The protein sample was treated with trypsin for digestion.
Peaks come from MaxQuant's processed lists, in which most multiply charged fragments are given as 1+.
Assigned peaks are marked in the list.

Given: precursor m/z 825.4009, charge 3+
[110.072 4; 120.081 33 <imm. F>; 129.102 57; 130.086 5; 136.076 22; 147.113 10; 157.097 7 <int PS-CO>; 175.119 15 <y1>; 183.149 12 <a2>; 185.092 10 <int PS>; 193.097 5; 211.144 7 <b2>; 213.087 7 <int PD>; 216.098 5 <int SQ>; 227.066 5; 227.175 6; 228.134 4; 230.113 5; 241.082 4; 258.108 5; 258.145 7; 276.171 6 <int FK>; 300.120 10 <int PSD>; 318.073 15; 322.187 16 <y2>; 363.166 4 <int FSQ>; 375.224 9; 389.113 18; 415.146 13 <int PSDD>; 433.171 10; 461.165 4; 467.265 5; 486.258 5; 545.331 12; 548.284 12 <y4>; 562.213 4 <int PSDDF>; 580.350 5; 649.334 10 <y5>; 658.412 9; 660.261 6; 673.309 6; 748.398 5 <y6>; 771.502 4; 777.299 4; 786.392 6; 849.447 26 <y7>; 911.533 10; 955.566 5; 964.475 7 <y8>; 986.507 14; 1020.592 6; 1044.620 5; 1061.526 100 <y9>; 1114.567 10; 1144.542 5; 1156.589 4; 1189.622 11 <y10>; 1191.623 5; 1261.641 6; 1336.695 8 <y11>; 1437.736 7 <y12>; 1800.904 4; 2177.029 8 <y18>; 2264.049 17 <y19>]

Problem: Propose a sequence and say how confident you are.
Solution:
  LPSDDFSQFTFKPDTVTPEFR (high, 99%)

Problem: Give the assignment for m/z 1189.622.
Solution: At m/z 1189.622 the ion is y10, which denotes the last 10 residues (KPDTVTPEFR), charge 1+.

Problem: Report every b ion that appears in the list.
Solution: b2.

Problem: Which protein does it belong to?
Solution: Nardilysin isoform X1 (LOC118274568, A0A9R0EWH1, Spodoptera frugiperda), residues 381 to 401 (other genes whose proteins hold it: 1).

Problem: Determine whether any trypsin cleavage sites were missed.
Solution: None present.